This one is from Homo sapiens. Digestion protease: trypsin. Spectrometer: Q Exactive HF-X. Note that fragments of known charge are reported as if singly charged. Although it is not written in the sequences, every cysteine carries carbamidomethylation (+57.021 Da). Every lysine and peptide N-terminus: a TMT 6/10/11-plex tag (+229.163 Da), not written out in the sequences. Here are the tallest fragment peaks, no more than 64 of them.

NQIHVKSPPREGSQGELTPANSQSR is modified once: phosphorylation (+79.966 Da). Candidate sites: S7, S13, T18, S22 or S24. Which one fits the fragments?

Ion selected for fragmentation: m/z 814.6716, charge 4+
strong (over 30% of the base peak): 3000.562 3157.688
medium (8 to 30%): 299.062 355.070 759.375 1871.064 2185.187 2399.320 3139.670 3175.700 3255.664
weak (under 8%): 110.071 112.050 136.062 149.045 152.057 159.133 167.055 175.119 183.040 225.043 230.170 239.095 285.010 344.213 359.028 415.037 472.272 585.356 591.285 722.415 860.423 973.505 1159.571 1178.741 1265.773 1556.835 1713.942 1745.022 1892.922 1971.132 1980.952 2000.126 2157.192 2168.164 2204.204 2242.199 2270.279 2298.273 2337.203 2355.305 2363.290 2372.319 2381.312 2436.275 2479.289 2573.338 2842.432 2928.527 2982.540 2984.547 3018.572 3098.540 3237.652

The modified residue is S13: NQIHVKSPPREGS[+79.9663]QGELTPANSQSR. Modification at S13 explains y8 at 860.423, y9 at 973.505 and y11 at 1159.571; modification at T18 does not. Evidence: b7 at 1265.773 and b11 at 1745.022. Fits S13. Does not fit S7. Ion(s) y7 at 759.375, y8 at 860.423 and y9 at 973.505: match for S13, no match for S22.

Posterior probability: 98%
Ions assigned: 110.071 (imm H); 175.119 (y1); 230.170 (intact tag); 344.213 (b1); 472.272 (b2); 585.356 (b3); 591.285 (y5); 722.415 (b4); 759.375 (y7); 860.423 (y8); 973.505 (y9); 1159.571 (y11); 1178.741 (b6); 1265.773 (b7); 1745.022 (b11); 1871.064 (b13-H3PO4); 1892.922 (y18-H3PO4); 2185.187 (b16-H3PO4); 2298.273 (b17-H3PO4); 2337.203 (y20-H3PO4); 2399.320 (b18-H3PO4); 2436.275 (y21-H3PO4); 2479.289 (b18-H2O); 2573.338 (y22-H3PO4); 3255.664 (precursor)